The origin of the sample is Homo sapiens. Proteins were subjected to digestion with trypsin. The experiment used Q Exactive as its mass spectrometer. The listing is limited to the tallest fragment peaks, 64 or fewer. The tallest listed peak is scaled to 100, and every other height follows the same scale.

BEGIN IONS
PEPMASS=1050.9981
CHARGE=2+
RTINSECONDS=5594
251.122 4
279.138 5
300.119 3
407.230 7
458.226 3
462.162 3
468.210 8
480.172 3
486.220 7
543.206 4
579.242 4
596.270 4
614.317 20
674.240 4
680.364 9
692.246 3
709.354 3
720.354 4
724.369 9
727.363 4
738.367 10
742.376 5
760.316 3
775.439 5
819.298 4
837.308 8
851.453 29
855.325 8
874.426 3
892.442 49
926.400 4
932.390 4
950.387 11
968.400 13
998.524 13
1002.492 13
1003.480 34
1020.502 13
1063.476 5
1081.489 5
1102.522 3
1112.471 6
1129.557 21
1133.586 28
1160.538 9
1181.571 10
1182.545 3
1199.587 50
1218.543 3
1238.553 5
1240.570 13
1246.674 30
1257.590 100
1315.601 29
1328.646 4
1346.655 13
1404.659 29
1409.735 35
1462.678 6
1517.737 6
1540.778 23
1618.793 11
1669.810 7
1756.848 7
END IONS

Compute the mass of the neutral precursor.
2099.982 Da, found by subtracting 1.00728 from the m/z and multiplying the difference by 2.

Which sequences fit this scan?
GGETSEMYLIQPDSSVKPY
Certainty: good

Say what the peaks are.
mz,ion
892.442,y8
1409.735,y12
1003.480,y9-NH3
1246.674,y11
1133.586,y10
1540.778,y13
614.317,internal PDSSVK
1002.492,y9-H2O
1020.502,y9
968.400,b9
950.387,b9-H2O
680.364,y6
855.325,b8
837.308,b8-H2O
1669.810,y14
1756.848,y15
486.220,internal PDSSV
407.230,y3
1063.476,b10-H2O
1081.489,b10
279.138,y2
674.240,b7-H2O
543.206,b6-H2O
874.426,y8-H2O
300.119,internal PDS

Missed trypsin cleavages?
None.

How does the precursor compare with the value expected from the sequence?
Referenced to the computed m/z of 1050.9933, the error is +4.5 ppm.

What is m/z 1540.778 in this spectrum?
What appears at m/z 1540.778 is y13, namely the last 13 residues (MYLIQPDSSVKPY), charge 1+.